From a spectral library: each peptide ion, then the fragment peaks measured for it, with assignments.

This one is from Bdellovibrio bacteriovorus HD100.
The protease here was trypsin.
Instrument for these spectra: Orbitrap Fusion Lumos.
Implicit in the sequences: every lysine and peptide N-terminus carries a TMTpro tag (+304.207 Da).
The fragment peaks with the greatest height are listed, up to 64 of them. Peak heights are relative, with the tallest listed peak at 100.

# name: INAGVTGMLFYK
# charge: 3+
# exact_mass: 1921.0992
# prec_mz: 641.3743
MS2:
226.817/15.0
226.833/3.4
230.170/7.5
232.177/1.8
233.164/3.8 int(LF-CO)
240.134/7.5
245.131/2.4 int(ML)
261.159/3.1 int(LF)
283.143/5.7
290.117/3.6 int(TGM)
302.193/12.5
305.214/8.7 tag ion
323.226/3.4
330.703/26.3
366.239/4.9
380.237/20.6
388.286/4.7
390.303/4.7 a1
418.298/14.2 b1
421.756/59.6
430.761/13.1
450.267/50.5
451.320/71.6 y1
459.272/12.9
522.355/2.1
532.341/20.0 b2
538.352/1.2
559.353/1.3
575.384/2.8 a3
577.364/1.5
581.841/1.1
583.368/1.0
591.354/3.4
603.379/18.4 b3
614.383/83.5 y2
645.376/3.8
660.399/100.0 b4
695.903/3.6
731.474/7.0 a5
758.458/1.7
759.468/28.2 b5
761.451/50.7 y3
772.940/3.0
860.515/8.6 b6
873.515/1.9
874.534/13.3 y4
881.514/4.7
883.516/2.5
899.525/6.1 b7-H2O
917.537/50.0 b7
918.424/1.6
1020.582/8.3 a8
1048.578/22.9 b8
1062.600/1.7 y6
1121.617/1.5
1155.700/1.7
1161.664/4.1 b9
1323.473/1.3
END
Est. probability: 99%

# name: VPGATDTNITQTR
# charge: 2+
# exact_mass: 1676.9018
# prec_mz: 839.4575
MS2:
226.826/5.5
230.169/1.6
304.230/2.1
305.214/15.4 tag ion
327.165/1.1 int(PGAT)
375.285/1.2
376.287/31.3 a1
387.198/1.3 y3-NH3
403.280/2.8
404.282/70.1 b1
442.192/1.7 int(PGATD)
473.762/1.3
488.245/1.1 y4-NH3
505.272/2.4 y4
525.228/1.5
618.355/1.3 y5
629.395/1.2 b4
637.815/3.1 y12++
640.256/1.3
657.283/2.7
715.371/1.3 y6-NH3
732.400/2.3 y6
742.368/1.0
770.365/2.9
789.418/1.5
817.447/2.3
830.452/1.4 parent-H2O++
833.445/26.2 y7
845.466/3.4 b6
948.466/1.7 y8
1049.522/2.2 y9
1060.555/2.6 b8
1120.562/2.1 y10
1173.639/1.1 b9
1177.578/4.3 y11
1214.589/1.2
1230.605/5.8
1256.615/3.4 y12-H2O
1257.606/4.9 y12-NH3
1274.630/100.0 y12
1373.691/2.6
1445.730/1.6
1448.735/3.2
1474.747/1.3
1478.763/1.2
1499.748/2.4
1503.761/2.0
1516.770/14.1
1518.771/16.7
1522.786/12.2
END
Est. probability: 99%